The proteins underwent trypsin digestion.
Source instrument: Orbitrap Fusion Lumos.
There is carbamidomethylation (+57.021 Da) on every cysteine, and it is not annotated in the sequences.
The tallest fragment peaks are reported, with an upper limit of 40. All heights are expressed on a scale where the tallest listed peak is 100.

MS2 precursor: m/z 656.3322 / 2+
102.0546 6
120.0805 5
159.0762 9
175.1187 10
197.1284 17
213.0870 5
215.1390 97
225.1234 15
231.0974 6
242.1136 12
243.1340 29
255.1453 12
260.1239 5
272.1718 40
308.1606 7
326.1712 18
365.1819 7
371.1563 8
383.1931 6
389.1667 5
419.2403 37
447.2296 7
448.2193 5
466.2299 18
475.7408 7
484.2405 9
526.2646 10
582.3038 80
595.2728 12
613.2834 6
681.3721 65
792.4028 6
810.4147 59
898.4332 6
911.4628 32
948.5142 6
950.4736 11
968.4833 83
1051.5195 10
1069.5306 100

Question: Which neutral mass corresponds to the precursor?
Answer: Neutral mass = 2 × (m/z − 1.00728) = 1310.650 Da.

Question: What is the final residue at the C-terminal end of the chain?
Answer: R = arginine.

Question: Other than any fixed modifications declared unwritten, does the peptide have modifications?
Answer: Nope.

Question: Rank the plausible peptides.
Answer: ELTGTEVYFPR, very strong, 99%

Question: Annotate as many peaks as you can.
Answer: 102.0546 is a1, 120.0805 is imm(F), 159.0762 is int TG, 175.1187 is y1, 213.0870 is int TE-H2O, 215.1390 is a2, 225.1234 is b2-H2O, 231.0974 is int TE, 242.1136 is int TGT-H2O, 243.1340 is b2, 255.1453 is y2-NH3, 260.1239 is int TGT, 272.1718 is y2, 326.1712 is b3-H2O, 383.1931 is b4-H2O, 389.1667 is int TGTE, 419.2403 is y3, 447.2296 is y7-H2O 2+, 475.7408 is y8-H2O 2+, 484.2405 is b5-H2O, 526.2646 is y9-H2O 2+, 582.3038 is y4, 613.2834 is b6-H2O, 681.3721 is y5, 792.4028 is y6-H2O, 810.4147 is y6, 911.4628 is y7, 950.4736 is y8-H2O, 968.4833 is y8, 1051.5195 is y9-H2O, 1069.5306 is y9

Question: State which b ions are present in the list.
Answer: b2.

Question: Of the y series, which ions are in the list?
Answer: y1, y2, y3, y4, y5, y6, y7, y8 and y9.

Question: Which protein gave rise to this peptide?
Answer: Ribosome maturation factor RimM (rimM, A0A2G9IH08), residues 79 to 89.